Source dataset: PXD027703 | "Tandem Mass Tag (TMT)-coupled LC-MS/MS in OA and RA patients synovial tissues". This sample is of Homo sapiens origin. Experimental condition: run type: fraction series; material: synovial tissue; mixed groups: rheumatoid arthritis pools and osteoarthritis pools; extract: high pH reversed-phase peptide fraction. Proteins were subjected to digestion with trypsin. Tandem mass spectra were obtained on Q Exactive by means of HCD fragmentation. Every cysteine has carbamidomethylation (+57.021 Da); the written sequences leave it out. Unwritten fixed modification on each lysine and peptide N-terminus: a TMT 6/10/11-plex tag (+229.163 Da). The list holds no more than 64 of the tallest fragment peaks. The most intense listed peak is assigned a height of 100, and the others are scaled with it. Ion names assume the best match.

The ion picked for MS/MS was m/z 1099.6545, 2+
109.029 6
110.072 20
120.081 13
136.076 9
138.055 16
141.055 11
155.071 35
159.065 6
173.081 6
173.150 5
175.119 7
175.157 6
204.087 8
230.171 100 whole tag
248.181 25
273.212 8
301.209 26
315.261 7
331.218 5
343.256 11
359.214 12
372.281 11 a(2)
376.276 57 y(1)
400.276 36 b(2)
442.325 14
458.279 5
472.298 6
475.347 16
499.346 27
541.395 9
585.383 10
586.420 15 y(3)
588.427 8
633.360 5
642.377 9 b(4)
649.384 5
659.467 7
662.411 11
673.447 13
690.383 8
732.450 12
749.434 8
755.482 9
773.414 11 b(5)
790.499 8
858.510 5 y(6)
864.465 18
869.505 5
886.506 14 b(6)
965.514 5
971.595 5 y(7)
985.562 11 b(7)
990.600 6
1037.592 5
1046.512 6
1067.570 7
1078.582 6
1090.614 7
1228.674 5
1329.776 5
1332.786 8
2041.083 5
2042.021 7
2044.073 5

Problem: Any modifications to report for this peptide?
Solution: The answer is no.

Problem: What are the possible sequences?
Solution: GLNQMIVIELGTNPLK
Estimated probability: 0.95
Not ruled out: -

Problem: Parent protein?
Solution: Decorin (DCN, P07585), residues 172 to 187.